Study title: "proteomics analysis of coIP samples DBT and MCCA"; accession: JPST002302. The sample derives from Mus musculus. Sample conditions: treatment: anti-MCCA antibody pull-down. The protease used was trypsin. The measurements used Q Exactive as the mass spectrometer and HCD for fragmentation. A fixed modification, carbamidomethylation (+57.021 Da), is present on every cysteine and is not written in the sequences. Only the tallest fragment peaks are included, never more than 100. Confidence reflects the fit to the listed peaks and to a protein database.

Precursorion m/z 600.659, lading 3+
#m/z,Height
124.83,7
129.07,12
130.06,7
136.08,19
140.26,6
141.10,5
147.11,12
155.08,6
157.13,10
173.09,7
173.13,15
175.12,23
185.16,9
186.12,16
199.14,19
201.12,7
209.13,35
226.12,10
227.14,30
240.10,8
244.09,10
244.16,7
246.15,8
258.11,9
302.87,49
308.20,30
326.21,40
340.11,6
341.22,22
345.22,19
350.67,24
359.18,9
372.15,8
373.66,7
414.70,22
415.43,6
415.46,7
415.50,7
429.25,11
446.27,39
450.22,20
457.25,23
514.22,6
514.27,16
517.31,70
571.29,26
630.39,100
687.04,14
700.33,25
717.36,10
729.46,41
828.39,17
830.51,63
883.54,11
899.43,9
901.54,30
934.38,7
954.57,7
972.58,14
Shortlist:
* [Delta:H(2)C(2)]-ISVMGGEQAATVLATVAR | fairly high
Intensity explained: 70% | Cleavages seen: 16 of 17 | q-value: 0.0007 | Order not shown by the fragments: I1-S2
Fragment assignments:
m/z 175.12: y1
m/z 246.15: y2
m/z 345.22: y3
m/z 446.27: y4
m/z 517.31: y5
m/z 630.39: y6
m/z 729.46: y7
m/z 830.51: y8
m/z 901.54: y9
m/z 972.58: y10
m/z 227.14: b2
m/z 326.21: b3
m/z 457.25: b4
m/z 514.27: b5
m/z 571.29: b6
m/z 700.33: b7
m/z 828.39: b8
m/z 899.43: b9
m/z 429.25: y4-NH3
m/z 883.54: y9-H2O
m/z 954.57: y10-H2O
m/z 209.13: b2-H2O
m/z 308.20: b3-H2O
m/z 199.14: a2
m/z 155.08: int. AT-H2O
m/z 173.09: int. AT
m/z 173.13: int. TV-CO
m/z 201.12: int. TV
m/z 240.10: int. EQ-H2O
m/z 244.09: int. GGE
m/z 258.11: int. EQ
m/z 372.15: int. GGEQ